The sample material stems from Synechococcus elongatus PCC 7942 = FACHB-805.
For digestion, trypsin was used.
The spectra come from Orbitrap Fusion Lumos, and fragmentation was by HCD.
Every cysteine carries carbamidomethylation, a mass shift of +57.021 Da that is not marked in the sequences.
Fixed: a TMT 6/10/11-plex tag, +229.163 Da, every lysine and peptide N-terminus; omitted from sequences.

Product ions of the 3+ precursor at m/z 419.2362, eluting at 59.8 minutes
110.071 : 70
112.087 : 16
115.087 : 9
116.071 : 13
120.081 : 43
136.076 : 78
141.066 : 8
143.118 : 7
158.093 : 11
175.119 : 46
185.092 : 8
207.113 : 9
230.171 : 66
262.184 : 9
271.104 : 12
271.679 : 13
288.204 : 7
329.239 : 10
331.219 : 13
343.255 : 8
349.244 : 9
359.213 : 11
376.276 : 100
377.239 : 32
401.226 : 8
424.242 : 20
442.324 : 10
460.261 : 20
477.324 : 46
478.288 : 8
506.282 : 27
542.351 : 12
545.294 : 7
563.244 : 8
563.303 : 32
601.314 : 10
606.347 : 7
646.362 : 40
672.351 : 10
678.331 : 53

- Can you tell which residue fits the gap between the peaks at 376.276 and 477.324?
  The step is 101.048; threonine (T) has residue mass 101.048 and matches it.

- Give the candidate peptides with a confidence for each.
  FEGDTTK, probability 0.99

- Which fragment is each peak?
  120.08: immonium F, 230.17: cleaved tag, 349.24: a1, 376.28: y1, 377.24: b1, 477.32: y2, 478.29: a2, 506.28: b2, 545.29: b3-H2O, 563.30: b3, 678.33: b4

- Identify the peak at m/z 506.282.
  m/z 506.282: b2, the first 2 residues (FE), charge 1+.

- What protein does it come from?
  phosphoglucomutase (alpha-D-glucose-1,6-bisphosphate-dependent) (Synpcc7942_0156, Q31RY1), residues 502 to 508.

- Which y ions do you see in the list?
  y1 and y2.

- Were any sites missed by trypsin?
  None were missed.